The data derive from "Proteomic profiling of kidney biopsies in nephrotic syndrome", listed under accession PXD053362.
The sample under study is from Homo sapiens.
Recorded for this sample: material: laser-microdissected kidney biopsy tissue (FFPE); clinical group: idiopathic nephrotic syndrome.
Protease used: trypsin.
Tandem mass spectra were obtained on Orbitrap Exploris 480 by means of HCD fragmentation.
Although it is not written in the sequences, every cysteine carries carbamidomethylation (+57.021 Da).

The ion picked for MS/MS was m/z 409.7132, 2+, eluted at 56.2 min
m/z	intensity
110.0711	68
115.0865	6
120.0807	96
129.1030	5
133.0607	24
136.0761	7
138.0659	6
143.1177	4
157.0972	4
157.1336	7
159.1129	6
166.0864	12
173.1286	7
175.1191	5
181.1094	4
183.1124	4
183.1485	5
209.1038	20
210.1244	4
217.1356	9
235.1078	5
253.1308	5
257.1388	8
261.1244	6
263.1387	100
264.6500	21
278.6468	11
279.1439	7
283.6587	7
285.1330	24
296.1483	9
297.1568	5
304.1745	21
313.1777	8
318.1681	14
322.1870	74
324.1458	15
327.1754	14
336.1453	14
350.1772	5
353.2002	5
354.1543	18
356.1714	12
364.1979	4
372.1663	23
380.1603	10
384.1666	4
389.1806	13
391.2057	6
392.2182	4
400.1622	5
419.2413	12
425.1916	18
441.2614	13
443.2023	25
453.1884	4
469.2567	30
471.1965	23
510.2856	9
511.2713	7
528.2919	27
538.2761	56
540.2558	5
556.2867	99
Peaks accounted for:
mz,ion
166.09,y1 +F
263.14,y2 +P
322.19,b3 +LAH
469.26,b4 +F
556.29,b5 +S
278.65,b5++
327.18,b6++ +P
304.17,b3-H2O
538.28,b5-H2O
318.17,b6-H2O++
157.13,a2
441.26,a4
528.29,a5
181.11,internal-AH-CO
209.10,internal-AH
235.11,internal-FS
257.14,internal-HF-CO
285.13,internal-HF
354.15,internal-HFS-H2O
356.17,internal-AHF
372.17,internal-HFS
443.20,internal-AHFS
110.07,imm H
120.08,imm F
ID: LAHFSPF (likely, 70%)